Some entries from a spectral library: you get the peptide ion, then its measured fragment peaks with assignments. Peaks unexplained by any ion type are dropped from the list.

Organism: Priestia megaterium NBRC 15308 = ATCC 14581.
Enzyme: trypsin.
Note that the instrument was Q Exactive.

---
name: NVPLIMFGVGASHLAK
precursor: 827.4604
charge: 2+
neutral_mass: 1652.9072
mzs: [120.0806, 129.1018, 147.1127, 186.1237, 201.1237, 214.1175, 218.1494, 311.1730, 324.2284, 338.1830, 409.2159, 665.3754, 683.3833, 839.4694, 986.5391, 1117.5778, 1230.6670]
intensities: [19, 31, 11, 84, 28, 16, 19, 12, 100, 11, 16, 15, 45, 55, 55, 35, 13]
label: ["imm F", "y1-H2O", "y1", "a2", "y2-NH3", "b2", "y2", "b3", "int PLI", "int SHL", "int ASHL", "y7-H2O", "y7", "y9", "y10", "y11", "y12"]
Probability: 99%

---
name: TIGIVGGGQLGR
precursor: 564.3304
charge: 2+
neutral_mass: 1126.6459
mzs: [84.0450, 86.0968, 101.0713, 112.0872, 143.1178, 157.1080, 158.0920, 171.1127, 175.1187, 187.1440, 214.1171, 215.1163, 215.1385, 232.1400, 254.1506, 272.1604, 322.6729, 587.3306, 627.3148, 644.3409, 743.4196, 913.5106]
intensities: [7, 43, 15, 11, 20, 3, 16, 15, 42, 100, 4, 4, 29, 59, 3, 31, 3, 3, 3, 40, 13, 6]
label: ["imm Q-NH3", "imm L/I", "imm Q", "imm R-NH3", "int IG-CO", "y1-H2O", "y1-NH3", "int IG", "y1", "a2", "int VGG", "y2-NH3", "b2", "y2", "b3-H2O", "b3", "y7++", "y6", "y7-NH3", "y7", "y8", "y10"]
Probability: 99%

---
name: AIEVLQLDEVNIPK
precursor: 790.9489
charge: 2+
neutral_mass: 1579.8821
mzs: [129.1024, 130.0861, 147.1129, 157.1335, 185.1284, 185.1645, 200.1384, 201.1233, 211.1085, 213.1598, 214.1191, 215.1391, 225.1231, 226.1550, 228.1343, 229.1186, 242.1500, 243.1335, 244.1652, 245.0764, 314.1711, 324.1913, 325.1487, 342.2022, 343.1613, 344.1465, 357.2503, 385.2462, 413.2398, 458.1889, 471.2932, 526.3224, 570.3607, 814.4357, 927.5116, 1038.5459, 1168.6521]
intensities: [38, 10, 26, 100, 88, 4, 7, 15, 7, 7, 3, 2, 7, 19, 5, 14, 18, 7, 71, 15, 57, 12, 3, 8, 3, 6, 4, 7, 12, 6, 3, 3, 5, 7, 5, 4, 6]
label: ["y1-H2O", "y1-NH3", "y1", "a2", "b2", "int VL-CO", "int NI-CO", "int EV-CO", "int EV-H2O", "int VL", "int VN", "int IE-CO", "int IE-H2O", "y2-H2O", "int NI", "int EV", "int LQ", "int IE", "y2", "int DE", "b3", "int IEV-H2O", "int EVN-H2O", "int IEV", "int EVN", "int DEV", "y3", "a4", "b4", "int DEVN", "y4", "b5", "y5", "y7", "y8", "y9-NH3", "y10"]
Probability: 99%